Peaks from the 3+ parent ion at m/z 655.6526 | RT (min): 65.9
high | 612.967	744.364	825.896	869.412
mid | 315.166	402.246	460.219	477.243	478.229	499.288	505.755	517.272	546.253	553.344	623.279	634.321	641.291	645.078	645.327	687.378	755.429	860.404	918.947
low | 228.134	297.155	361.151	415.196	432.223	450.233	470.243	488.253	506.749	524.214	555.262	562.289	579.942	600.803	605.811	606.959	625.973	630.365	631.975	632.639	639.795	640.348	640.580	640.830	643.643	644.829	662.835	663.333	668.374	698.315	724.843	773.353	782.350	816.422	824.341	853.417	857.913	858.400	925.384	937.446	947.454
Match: AGVSYYGGSIGHEGLDGLGR - 0.99
Formula: C85H129N25O29 | Monoisotopic mass: 1963.9388 Da | Mass error: -1.4 ppm | Explained intensity: 78% | Cleavages seen: 14 of 19
Marked peaks: 402.246 = y4, 517.272 = y5, 687.378 = y7, 816.422 = y8, 477.243 = y9(2+), 505.755 = y10(2+), 605.811 = y12(2+), 634.321 = y13(2+), 662.835 = y14(2+), 744.364 = y15(2+), 825.896 = y16(2+), 869.412 = y17(2+), 579.942 = y17(3+), 918.947 = y18(2+), 612.967 = y18(3+), 947.454 = y19(2+), 631.975 = y19(3+), 228.134 = b3, 315.166 = b4, 478.229 = b5, 641.291 = b6, 698.315 = b7, 639.795 = b13(2+), 724.843 = b15(2+), 782.350 = b16(2+), 860.404 = y17-H2O(2+), 297.155 = b4-H2O, 460.219 = b5-H2O, 623.279 = b6-H2O, 937.446 = b10-H2O, 773.353 = b16-H2O(2+), 858.400 = b18-H2O(2+), 450.233 = a5, 663.333 = y14(2+)+i

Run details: The sample: organism: acid mine drainage microbial community; material: biofilm; time: time point 0; setting: laboratory bioreactor, 40 °C, aerobic. The proteins were cleaved with trypsin. Tandem mass spectra were obtained on LTQ Orbitrap Velos by means of CID fragmentation.